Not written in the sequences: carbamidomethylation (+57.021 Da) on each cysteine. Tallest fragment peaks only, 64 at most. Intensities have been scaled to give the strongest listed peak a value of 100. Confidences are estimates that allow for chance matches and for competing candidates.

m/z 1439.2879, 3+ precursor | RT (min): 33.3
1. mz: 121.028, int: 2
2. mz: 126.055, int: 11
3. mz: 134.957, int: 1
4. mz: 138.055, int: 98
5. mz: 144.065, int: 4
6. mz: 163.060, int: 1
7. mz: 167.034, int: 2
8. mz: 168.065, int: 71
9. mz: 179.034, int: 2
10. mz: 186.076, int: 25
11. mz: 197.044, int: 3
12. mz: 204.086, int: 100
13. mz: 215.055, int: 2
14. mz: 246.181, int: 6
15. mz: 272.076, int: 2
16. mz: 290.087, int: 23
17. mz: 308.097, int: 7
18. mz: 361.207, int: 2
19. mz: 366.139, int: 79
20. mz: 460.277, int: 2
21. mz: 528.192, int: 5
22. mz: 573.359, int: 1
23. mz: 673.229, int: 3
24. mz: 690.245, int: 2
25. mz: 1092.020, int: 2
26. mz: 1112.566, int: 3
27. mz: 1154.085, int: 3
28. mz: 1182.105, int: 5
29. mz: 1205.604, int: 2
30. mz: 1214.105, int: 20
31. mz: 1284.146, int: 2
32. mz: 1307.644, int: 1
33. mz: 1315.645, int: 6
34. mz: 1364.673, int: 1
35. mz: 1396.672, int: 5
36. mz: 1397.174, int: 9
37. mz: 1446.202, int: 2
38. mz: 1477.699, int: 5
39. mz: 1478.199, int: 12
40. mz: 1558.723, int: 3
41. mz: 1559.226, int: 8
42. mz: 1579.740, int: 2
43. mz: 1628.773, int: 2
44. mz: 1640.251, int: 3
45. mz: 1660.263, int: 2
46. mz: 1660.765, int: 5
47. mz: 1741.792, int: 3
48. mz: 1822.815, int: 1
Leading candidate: IN[Glycan:HexNAc4Hex6NeuGc1]VSYTGERPSSNM[Oxidation]VIVDVK
How sure: 0.90
Chemical formula: C174H287N31O92S; Backbone bonds with an ion: 4 of 19; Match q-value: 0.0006; Taxon: Mus musculus; Observed mass: 4314.842 Da; Order taken from the database: I1-V15, V19-K20
Peak annotations: [(138.055, "oxonium HexNAc fragment"), (144.065, "oxonium HexNAc fragment"), (168.065, "oxonium HexNAc-2H2O"), (186.076, "oxonium HexNAc-H2O"), (204.086, "oxonium HexNAc"), (246.181, "y_2+"), (290.087, "oxonium NeuGc-H2O"), (308.097, "oxonium NeuGc"), (361.207, "y_3+"), (366.139, "oxonium HexHexNAc"), (460.277, "y_4+"), (528.192, "oxonium Hex2HexNAc"), (573.359, "y_5+"), (1112.566, "Y0++"), (1214.105, "Y1++"), (1315.645, "Y2++"), (1396.672, "Y3++"), (1397.174, "Y3++ iso1"), (1477.699, "Y4++"), (1478.199, "Y4++ iso1"), (1558.723, "Y5++"), (1559.226, "Y5++ iso1")]

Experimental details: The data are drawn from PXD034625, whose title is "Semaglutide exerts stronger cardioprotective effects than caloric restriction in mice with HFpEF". Organism(s): Mus musculus. Sample conditions: material: blood plasma. Proteolysis was carried out with trypsin. Fragmentation was carried out by HCD.